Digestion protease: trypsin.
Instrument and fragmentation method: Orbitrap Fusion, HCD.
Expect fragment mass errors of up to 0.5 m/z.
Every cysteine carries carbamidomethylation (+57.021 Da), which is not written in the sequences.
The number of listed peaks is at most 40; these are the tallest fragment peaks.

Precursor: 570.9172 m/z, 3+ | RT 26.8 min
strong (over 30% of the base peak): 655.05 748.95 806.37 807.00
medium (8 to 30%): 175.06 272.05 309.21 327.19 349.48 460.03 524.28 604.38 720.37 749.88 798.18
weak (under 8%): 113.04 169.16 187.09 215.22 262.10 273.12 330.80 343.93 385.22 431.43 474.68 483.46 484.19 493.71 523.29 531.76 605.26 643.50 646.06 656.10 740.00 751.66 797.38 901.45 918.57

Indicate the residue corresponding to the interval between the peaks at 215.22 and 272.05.
They sit 56.83 apart, and that matches glycine (G) (residue mass 57.02).

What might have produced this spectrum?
{"VDGMTCEGCAEAVRR": 0.99}

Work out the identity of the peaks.
y1 = 175.06; y8 = 918.57; y8^2+ = 460.03; y9^2+ = 524.28; y10^2+ = 604.38; y11^2+ = 655.05; y12^2+ = 720.37; y13^2+ = 748.95; y14^2+ = 806.37; b2 = 215.22; b3 = 272.05; y4-NH3 = 484.19; y14-H2O^2+ = 797.38; b4-H2O = 385.22; a2 = 187.09

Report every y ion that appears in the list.
y1, y8, y9, y10, y11, y12, y13 and y14.

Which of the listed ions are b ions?
b2 and b3.

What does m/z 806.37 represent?
For m/z 806.37, the assignment is y14^2+: the last 14 residues (DGMTCEGCAEAVRR), charge 2+.